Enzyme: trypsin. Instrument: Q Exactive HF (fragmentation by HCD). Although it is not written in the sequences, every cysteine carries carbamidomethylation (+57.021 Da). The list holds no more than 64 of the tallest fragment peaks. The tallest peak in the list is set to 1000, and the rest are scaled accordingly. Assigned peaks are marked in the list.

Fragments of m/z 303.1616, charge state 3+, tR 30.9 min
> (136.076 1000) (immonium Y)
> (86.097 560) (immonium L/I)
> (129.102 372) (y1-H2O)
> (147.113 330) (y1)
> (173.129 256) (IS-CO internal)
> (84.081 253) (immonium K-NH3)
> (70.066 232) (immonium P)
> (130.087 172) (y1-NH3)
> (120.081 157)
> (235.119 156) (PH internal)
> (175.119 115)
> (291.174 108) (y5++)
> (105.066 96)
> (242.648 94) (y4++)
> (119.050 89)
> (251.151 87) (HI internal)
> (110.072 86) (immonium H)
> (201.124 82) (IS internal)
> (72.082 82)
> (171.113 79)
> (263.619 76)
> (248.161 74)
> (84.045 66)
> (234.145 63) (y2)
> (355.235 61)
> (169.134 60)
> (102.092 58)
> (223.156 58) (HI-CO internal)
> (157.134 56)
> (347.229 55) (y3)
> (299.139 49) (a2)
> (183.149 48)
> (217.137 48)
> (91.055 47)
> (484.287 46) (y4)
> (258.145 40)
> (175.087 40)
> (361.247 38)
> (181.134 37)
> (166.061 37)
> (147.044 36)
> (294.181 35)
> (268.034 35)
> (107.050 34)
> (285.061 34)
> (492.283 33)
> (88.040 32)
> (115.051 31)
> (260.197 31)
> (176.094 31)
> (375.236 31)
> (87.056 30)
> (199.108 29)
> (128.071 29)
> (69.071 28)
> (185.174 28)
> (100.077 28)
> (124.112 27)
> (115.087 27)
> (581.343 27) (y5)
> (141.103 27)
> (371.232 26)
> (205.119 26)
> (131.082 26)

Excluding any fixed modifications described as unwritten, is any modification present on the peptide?
Nope.

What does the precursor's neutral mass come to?
906.463 Da, where the mass equals 3 times (m/z − 1.00728).

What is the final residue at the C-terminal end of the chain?
K (lysine).

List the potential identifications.
YYPHISK
Assignment confidence: 98%